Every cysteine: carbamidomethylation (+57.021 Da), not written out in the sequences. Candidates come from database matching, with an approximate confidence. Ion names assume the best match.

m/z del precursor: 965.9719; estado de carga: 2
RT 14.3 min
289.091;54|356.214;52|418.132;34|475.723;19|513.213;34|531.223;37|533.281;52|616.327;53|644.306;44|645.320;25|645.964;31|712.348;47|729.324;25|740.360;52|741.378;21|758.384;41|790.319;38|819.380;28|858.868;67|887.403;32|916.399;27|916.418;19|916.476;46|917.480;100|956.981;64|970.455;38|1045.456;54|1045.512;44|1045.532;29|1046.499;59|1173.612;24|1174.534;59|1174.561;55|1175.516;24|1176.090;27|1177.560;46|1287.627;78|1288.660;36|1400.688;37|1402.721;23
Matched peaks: 916.476 y8, 1045.512 y9, 1174.561 y10, 1287.627 y11, 289.091 b2, 418.132 b3, 531.223 b4, 644.306 b5, 513.213 b4-H2O, 740.360 b6-NH3, 956.981 p-H2O++, 356.214 internal ELL
Interpretation: QCELLLEEPDLDSTIR (90%)
Mods: only the fixed ones | Formula: C81H135N21O31S | Monoisotopic mass: 1929.9354 Da | Explained intensity: 36% | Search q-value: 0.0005

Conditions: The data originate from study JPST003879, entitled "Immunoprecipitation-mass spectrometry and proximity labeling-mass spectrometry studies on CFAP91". This sample is of Mus musculus origin. The study asks which proteins interact with or lie close to the radial spoke 3 protein CFAP91 in mouse testis and sperm. Testis lysates from wild-type mice and from Cfap91 knockout mice rescued with a CFAP91-BioID2-3xFLAG transgene were immunoprecipitated with anti-FLAG. Sperm from the same genotypes were biotin-labelled and streptavidin pull-downs were analysed by LC-MS/MS. Sample conditions: method: nanoLC-MS/MS, timsTOF Pro. Proteins were subjected to digestion with trypsin.